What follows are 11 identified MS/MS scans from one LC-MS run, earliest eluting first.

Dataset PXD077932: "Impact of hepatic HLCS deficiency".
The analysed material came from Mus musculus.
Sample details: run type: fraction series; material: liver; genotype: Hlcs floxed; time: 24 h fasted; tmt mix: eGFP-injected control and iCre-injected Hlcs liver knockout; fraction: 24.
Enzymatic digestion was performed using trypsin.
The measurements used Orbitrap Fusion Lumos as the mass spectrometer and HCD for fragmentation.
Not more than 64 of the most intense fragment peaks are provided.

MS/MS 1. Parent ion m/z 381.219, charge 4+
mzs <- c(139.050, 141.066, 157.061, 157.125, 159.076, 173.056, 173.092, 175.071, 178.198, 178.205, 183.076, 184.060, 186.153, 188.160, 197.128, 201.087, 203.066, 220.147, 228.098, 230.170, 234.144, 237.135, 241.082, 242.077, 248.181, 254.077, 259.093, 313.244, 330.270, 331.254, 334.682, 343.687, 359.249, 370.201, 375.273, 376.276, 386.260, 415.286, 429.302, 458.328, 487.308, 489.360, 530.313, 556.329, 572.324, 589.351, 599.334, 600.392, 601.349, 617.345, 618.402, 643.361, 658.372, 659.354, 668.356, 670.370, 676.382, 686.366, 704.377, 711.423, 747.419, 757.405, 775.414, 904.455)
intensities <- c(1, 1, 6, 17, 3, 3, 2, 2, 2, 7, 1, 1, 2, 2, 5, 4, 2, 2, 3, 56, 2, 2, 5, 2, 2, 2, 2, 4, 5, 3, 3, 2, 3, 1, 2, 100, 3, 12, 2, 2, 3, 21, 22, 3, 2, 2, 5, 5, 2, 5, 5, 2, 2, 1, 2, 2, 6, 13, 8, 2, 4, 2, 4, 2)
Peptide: K(+229.16)GDSSAEELK(+229.16), 95%
Calculated mass: 1520.8452 Da; Species: Mus musculus
Explained peaks:
int SA-H2O 141.066
int SS-H2O 157.061
int SA 159.076
int GD 173.056
int AE-CO 173.092
int SS 175.071
int AE-H2O 183.076
int AE 201.087
int DS 203.066
tag ion 230.170
int EE-H2O 241.082
int EE 259.093
a1 330.270
b5-H2O(2+) 343.687
y1-NH3 359.249
y1 376.276
b2 415.286
y2 489.360
b3 530.313
a4 589.351
b4-H2O 599.334
y3-H2O 600.392
b4 617.345
y3 618.402
a5 676.382
b5-H2O 686.366
b5 704.377
a6 747.419
b6-H2O 757.405
b6 775.414
b7 904.455

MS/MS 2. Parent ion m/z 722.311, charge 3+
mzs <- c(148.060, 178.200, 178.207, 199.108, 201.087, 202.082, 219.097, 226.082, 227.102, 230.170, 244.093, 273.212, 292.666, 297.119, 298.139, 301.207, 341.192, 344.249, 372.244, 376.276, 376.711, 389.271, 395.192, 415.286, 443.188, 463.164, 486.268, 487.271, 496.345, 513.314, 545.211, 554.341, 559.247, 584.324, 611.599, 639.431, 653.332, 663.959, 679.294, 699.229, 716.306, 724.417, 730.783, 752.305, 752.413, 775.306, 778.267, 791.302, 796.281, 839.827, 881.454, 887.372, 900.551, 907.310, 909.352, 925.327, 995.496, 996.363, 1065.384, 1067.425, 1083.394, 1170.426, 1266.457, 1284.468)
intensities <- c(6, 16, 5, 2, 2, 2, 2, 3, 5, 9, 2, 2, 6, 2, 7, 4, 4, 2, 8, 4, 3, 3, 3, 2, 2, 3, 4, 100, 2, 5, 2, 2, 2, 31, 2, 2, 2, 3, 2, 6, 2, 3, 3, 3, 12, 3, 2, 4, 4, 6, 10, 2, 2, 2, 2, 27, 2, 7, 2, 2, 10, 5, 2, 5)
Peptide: (+229.16)-AADPPAENSSAPEAEQGGAE plus a calcium ion in place of two protons (+37.947 Da), site not determined, 90%
Species: Mus musculus
Explained peaks:
y1 148.060
y2-H2O 201.087
int NS 202.082
y2 219.097
int EN-H2O 226.082
tag ion 230.170
int EN 244.093
a1 273.212
int PAE 298.139
b1 301.207
a2 344.249
b2 372.244
int PPAE 395.192
y5-H2O 443.188
b3 487.271
b4 584.324
precursor-H2O(3+) 716.306
a6 724.417
b6 752.413
b7 881.454
y9-H2O 907.310
y9 925.327
b8 995.496
y10 996.363
y11-H2O 1065.384
y11 1083.394
y12 1170.426
y13-H2O 1266.457
y13 1284.468

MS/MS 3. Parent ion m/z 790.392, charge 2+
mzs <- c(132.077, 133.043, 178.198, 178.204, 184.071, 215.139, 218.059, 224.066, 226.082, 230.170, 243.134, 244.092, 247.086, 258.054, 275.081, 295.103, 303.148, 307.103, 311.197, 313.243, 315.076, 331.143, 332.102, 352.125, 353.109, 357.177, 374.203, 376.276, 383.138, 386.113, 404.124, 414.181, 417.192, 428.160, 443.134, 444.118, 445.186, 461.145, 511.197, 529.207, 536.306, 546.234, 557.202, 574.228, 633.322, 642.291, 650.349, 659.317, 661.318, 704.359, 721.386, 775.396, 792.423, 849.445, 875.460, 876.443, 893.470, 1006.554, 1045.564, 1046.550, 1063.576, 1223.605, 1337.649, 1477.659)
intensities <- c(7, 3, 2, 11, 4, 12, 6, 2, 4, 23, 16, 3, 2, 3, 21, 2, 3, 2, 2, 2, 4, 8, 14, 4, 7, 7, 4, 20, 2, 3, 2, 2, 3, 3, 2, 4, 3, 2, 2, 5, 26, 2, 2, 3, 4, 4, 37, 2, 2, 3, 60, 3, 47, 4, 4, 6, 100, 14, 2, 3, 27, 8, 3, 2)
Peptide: LENC(+57.02)GITAANC(+57.02)K(+229.16), 99%
Calculated mass: 1578.7697 Da; Species: Mus musculus
Explained peaks:
C(cam) immonium 133.043
a2 215.139
int C(+57.02)G 218.059
int EN-H2O 226.082
tag ion 230.170
b2 243.134
int EN 244.092
int NC(+57.02)-CO 247.086
int NC(+57.02) 275.081
int C(+57.02)GI 331.143
int NC(+57.02)G 332.102
b3 357.177
y1 376.276
int ENC(+57.02)-H2O 386.113
int ENC(+57.02) 404.124
int NC(+57.02)GI 445.186
int ENC(+57.02)G 461.145
y2 536.306
a5 546.234
b5-NH3 557.202
b5 574.228
y3-NH3 633.322
y3 650.349
y4-NH3 704.359
y4 721.386
y5-NH3 775.396
y5 792.423
y6-H2O 875.460
y6-NH3 876.443
y6 893.470
y7 1006.554
y8-H2O 1045.564
y8-NH3 1046.550
y8 1063.576
y9 1223.605
y10 1337.649

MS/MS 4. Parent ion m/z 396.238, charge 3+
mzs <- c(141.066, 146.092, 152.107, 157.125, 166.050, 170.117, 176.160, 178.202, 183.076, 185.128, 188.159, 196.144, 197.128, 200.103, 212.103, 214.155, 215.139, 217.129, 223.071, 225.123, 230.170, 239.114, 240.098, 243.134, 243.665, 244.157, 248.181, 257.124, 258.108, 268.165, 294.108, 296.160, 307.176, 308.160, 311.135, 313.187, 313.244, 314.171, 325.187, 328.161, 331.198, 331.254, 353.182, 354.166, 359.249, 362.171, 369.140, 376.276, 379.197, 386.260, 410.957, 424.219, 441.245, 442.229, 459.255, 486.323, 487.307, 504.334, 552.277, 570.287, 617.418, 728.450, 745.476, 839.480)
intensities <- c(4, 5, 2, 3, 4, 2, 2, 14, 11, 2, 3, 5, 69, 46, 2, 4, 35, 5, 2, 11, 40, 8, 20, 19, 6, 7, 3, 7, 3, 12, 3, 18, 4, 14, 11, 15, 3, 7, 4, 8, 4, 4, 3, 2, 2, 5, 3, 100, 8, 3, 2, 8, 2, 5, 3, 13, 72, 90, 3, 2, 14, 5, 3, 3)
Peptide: ELAQQIQK(+229.16), 99%
Calculated mass: 1185.6920 Da
Explained peaks:
int LA 185.128
int AQ 200.103
a2 215.139
b2-H2O 225.123
tag ion 230.170
b2 243.134
y2-NH3(2+) 244.157
int QQ 257.124
b3-H2O 296.160
int LAQ 313.187
b3 314.171
int AQQ 328.161
y1-NH3 359.249
y1 376.276
b4-H2O 424.219
int LAQQ 441.245
b4 442.229
y2-H2O 486.323
y2-NH3 487.307
y2 504.334
b5-H2O 552.277
b5 570.287
y3 617.418
y4-NH3 728.450
y4 745.476

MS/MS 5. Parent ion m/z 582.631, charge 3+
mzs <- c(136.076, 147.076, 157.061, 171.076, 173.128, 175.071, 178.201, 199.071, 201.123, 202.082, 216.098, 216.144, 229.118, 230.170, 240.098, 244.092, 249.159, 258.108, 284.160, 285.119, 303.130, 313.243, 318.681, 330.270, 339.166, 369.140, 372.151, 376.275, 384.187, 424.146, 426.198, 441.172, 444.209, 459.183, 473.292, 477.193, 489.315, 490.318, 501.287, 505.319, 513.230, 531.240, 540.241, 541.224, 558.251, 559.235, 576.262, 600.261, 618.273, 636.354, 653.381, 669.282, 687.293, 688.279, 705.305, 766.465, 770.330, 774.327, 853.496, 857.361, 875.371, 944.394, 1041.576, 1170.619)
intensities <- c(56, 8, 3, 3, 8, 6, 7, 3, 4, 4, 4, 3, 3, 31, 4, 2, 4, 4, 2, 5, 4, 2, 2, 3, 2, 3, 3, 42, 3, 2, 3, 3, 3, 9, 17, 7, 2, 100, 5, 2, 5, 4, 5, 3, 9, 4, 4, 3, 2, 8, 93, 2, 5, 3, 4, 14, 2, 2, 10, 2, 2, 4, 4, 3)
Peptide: SSSNTVESTSLYNK(+229.16), 99%
Calculated mass: 1744.8682 Da; Species: Mus musculus
Explained peaks:
Y immonium 136.076
a2 147.076
b2-H2O 157.061
int TV-CO 173.128
b2 175.071
int TV 201.123
int SN 202.082
int NT 216.098
int VE 229.118
tag ion 230.170
b3-H2O 244.092
int SNT-H2O 285.119
int SNT 303.130
y3-NH3(2+) 318.681
y1 376.275
int NTVE 444.209
b5-H2O 459.183
y2-NH3 473.292
b5 477.193
y2 490.318
b6-H2O 558.251
b6-NH3 559.235
b6 576.262
y3-NH3 636.354
y3 653.381
b7-H2O 687.293
b7-NH3 688.279
b7 705.305
y4 766.465
b8-H2O 774.327
y5 853.496
b9-H2O 875.371
y7 1041.576
y8 1170.619

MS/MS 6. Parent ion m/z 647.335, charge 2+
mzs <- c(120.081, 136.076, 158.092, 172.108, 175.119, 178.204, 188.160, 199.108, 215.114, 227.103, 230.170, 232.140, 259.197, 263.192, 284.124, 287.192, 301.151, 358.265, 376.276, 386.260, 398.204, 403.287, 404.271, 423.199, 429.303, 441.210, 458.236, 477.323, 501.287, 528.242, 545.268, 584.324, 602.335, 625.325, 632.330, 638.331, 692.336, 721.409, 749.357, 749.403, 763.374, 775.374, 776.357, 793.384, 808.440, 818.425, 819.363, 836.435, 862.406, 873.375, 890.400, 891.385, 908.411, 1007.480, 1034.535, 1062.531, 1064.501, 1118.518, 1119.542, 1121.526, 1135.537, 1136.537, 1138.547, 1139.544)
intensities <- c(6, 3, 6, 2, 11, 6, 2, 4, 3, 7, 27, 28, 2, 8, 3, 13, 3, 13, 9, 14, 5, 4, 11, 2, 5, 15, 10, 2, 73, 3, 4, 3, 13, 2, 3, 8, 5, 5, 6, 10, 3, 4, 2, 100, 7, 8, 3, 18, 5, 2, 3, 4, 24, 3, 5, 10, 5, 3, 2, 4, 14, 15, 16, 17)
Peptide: (+229.16)-GVN(+0.98)TFSPEGR, 99%
Calculated mass: 1292.6564 Da; Species: Mus musculus
Explained peaks:
F immonium 120.081
y1-NH3 158.092
y1 175.119
int PE-CO 199.108
y2-NH3 215.114
int PE 227.103
tag ion 230.170
y2 232.140
a1 259.197
int PEG 284.124
b1 287.192
a2 358.265
b2 386.260
y4-NH3 441.210
y4 458.236
b3 501.287
y5-NH3 528.242
y5 545.268
b4-H2O 584.324
b4 602.335
precursor-H2O(2+) 638.331
y6 692.336
a5 721.409
b5 749.403
y7-H2O 775.374
y7-NH3 776.357
y7 793.384
a6 808.440
b6-H2O 818.425
b6 836.435
y8-H2O 890.400
y8-NH3 891.385
y8 908.411
y9 1007.480
a8 1034.535
b8 1062.531
b9 1119.542

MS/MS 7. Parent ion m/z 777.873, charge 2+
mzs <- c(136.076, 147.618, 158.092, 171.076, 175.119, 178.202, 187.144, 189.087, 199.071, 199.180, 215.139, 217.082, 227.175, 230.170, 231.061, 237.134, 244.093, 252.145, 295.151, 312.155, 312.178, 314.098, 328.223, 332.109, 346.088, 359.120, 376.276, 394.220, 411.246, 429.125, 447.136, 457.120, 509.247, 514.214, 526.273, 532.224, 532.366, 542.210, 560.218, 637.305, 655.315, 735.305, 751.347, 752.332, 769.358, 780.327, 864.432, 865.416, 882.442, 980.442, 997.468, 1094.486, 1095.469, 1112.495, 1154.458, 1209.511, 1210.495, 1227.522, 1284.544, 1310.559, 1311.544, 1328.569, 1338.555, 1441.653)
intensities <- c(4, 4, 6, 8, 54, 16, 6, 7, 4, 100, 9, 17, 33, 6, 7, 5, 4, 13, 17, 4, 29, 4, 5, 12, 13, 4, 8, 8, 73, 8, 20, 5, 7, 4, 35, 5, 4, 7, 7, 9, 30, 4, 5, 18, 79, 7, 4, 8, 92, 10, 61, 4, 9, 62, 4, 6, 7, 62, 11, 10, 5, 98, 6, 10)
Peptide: LLTDDDLNEDVHR, 99%
Calculated mass: 1553.7322 Da; Species: Mus musculus
Explained peaks:
y1-NH3 158.092
y1 175.119
int LT-CO 187.144
int TD-CO 189.087
int TD-H2O 199.071
a2 199.180
int LT 215.139
int TD 217.082
b2 227.175
int DD 231.061
int VH 237.134
int NE 244.093
y2-NH3 295.151
y2 312.178
int TDD-H2O 314.098
b3 328.223
int TDD 332.109
int DDD 346.088
int NED 359.120
y3-NH3 394.220
y3 411.246
int TDDD 447.136
y4-NH3 509.247
y4 526.273
y5-H2O 637.305
y5 655.315
y6-H2O 751.347
y6-NH3 752.332
y6 769.358
y7-H2O 864.432
y7-NH3 865.416
y7 882.442
y8-NH3 980.442
y8 997.468
y9-H2O 1094.486
y9-NH3 1095.469
y9 1112.495
y10-H2O 1209.511
y10-NH3 1210.495
y10 1227.522
y11-H2O 1310.559
y11-NH3 1311.544
y11 1328.569
y12 1441.653

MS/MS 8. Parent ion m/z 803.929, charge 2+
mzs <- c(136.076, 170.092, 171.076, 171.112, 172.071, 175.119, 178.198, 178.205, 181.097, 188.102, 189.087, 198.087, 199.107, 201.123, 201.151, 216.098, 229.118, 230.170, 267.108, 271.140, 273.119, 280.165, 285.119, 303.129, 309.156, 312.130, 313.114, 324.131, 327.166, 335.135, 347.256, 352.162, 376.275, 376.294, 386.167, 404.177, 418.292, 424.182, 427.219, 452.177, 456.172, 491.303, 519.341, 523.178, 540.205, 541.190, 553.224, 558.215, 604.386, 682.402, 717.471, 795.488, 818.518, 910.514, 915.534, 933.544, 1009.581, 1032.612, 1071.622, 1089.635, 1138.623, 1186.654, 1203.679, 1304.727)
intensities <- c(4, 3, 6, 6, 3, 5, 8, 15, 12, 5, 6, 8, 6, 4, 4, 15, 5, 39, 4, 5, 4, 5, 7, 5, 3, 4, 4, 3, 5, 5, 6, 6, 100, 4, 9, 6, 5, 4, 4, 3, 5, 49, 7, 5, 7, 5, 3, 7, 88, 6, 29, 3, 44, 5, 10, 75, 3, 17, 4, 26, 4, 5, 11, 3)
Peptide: TSNTNGVDTILDK(+229.16), 99%
Calculated mass: 1605.8413 Da; Species: Mus musculus
Explained peaks:
b2-H2O 171.076
int NG 172.071
int NT-CO 188.102
b2 189.087
int NT-H2O 198.087
int LD-CO 201.123
int NT 216.098
int LD 229.118
tag ion 230.170
int NGV 271.140
int TNG 273.119
b3-H2O 285.119
b3 303.129
y1 376.275
b4-H2O 386.167
b4 404.177
y2 491.303
b6-NH3 558.215
y3 604.386
y4 717.471
y5 818.518
y6-H2O 915.534
y6 933.544
y7 1032.612
y8-H2O 1071.622
y8 1089.635
y9-NH3 1186.654
y9 1203.679
y10 1304.727

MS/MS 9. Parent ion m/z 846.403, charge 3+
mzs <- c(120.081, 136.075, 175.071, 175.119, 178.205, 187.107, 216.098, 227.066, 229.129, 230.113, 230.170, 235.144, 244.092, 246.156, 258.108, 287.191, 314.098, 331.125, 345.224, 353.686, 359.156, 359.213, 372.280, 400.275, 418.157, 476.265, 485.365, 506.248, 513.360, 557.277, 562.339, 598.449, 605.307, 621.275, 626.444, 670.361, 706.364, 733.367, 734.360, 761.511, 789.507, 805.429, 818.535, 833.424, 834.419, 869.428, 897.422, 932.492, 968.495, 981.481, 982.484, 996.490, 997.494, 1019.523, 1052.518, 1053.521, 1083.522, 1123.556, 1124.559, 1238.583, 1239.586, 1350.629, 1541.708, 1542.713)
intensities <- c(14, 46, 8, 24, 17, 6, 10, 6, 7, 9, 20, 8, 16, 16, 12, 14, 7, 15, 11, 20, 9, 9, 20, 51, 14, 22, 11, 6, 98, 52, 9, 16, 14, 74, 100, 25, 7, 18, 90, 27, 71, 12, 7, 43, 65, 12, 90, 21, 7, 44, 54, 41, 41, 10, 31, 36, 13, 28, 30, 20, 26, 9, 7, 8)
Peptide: (+229.16)-EM(+15.99)DIYVSSQDAAFTQEMVAR with an M+1 precursor, 99%
Calculated mass: 2535.1824 Da; Species: Mus musculus
Explained peaks:
F immonium 120.081
Y immonium 136.075
int SS 175.071
y1 175.119
int VS 187.107
int SQ 216.098
y2-NH3 229.129
int TQ 230.113
tag ion 230.170
int QD 244.092
y2 246.156
int QE 258.108
int SQD 331.125
y3 345.224
int TQE 359.156
b1 359.213
int SSQD 418.157
y4 476.265
b2 506.248
b3-CH4SO 557.277
y5 605.307
b3 621.275
b4-CH4SO 670.361
a4 706.364
y6 733.367
b4 734.360
b5-CH4SO 833.424
y7 834.419
a5 869.428
b5 897.422
b6-CH4SO 932.492
a6 968.495
y8 981.481
y8+i 982.484
b6 996.490
b6+i 997.494
b7-CH4SO 1019.523
y9 1052.518
y9+i 1053.521
b7 1083.522
y10 1123.556
y10+i 1124.559
y11 1238.583
y11+i 1239.586

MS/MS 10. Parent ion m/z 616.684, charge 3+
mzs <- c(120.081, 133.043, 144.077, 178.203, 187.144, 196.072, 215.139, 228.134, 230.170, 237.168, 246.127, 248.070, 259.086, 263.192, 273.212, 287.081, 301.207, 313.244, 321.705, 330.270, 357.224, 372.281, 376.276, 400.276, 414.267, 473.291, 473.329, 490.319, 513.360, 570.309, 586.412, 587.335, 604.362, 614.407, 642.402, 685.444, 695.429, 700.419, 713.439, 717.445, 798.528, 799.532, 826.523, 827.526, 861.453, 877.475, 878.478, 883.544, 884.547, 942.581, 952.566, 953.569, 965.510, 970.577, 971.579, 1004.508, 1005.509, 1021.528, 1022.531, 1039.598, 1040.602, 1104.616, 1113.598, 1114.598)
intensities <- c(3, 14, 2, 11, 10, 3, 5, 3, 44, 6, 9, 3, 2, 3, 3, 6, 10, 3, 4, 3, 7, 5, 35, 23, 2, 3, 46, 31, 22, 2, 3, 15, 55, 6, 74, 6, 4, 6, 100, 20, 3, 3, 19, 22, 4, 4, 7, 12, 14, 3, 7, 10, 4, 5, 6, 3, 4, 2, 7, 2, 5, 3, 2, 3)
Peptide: (+229.16)-AVLEALGSC(+57.02)LNNK(+229.16) with an M+1 precursor, 90%
Calculated mass: 1846.0388 Da; Species: Mus musculus
Explained peaks:
C(cam) immonium 133.043
int LN 228.134
tag ion 230.170
int SC(+57.02) 248.070
a1 273.212
b1 301.207
a2 372.281
y1 376.276
b2 400.276
y2-NH3 473.291
y2 490.319
b3 513.360
y3-NH3 587.335
y3 604.362
a4 614.407
b4 642.402
a5 685.444
b5-H2O 695.429
y4-NH3 700.419
b5 713.439
y4 717.445
a6 798.528
a6+i 799.532
b6 826.523
b6+i 827.526
y5 877.475
y5+i 878.478
b7 883.544
b7+i 884.547
a8 942.581
b8-H2O 952.566
b8-H2O+i 953.569
b8 970.577
b8+i 971.579
y7-NH3 1004.508
y7-NH3+i 1005.509
y7 1021.528
y7+i 1022.531

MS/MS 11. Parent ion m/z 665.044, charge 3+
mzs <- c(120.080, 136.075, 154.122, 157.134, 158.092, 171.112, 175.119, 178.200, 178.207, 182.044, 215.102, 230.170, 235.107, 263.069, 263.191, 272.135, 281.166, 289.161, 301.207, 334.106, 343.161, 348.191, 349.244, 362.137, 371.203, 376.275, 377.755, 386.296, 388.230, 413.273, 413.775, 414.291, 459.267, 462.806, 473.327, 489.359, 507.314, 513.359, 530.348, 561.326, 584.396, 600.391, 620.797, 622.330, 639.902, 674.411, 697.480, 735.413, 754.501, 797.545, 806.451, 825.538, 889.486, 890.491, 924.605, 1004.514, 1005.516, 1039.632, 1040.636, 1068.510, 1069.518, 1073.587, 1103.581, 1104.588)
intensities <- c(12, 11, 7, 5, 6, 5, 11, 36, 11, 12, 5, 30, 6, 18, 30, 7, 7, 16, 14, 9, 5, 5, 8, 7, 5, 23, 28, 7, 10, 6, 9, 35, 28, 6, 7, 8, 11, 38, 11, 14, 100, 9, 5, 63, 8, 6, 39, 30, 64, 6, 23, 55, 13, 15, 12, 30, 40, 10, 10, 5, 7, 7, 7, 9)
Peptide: (+229.16)-ALVALGAVDM(+15.99)ALYAVGGR with an M+1 precursor, 99%
Calculated mass: 1991.1077 Da
Explained peaks:
Y immonium 136.075
y1-NH3 158.092
int VA 171.112
y1 175.119
int VD 215.102
tag ion 230.170
int YA 235.107
int DM(+15.99) 263.069
y3-NH3 272.135
y3 289.161
b1 301.207
int DM(+15.99)A 334.106
int GAVD 343.161
int ALY 348.191
int VDM(+15.99) 362.137
y4-NH3 371.203
a2 386.296
y4 388.230
b2 414.291
y5 459.267
b3 513.359
b4 584.396
y6 622.330
b5 697.480
y7 735.413
b6 754.501
a7 797.545
y8 806.451
b7 825.538
y9-CH4SO 889.486
y9-CH4SO+i 890.491
b8 924.605
y10-CH4SO 1004.514
y10-CH4SO+i 1005.516
b9 1039.632
b9+i 1040.636
y10 1068.510
y10+i 1069.518
y11-CH4SO 1103.581
y11-CH4SO+i 1104.588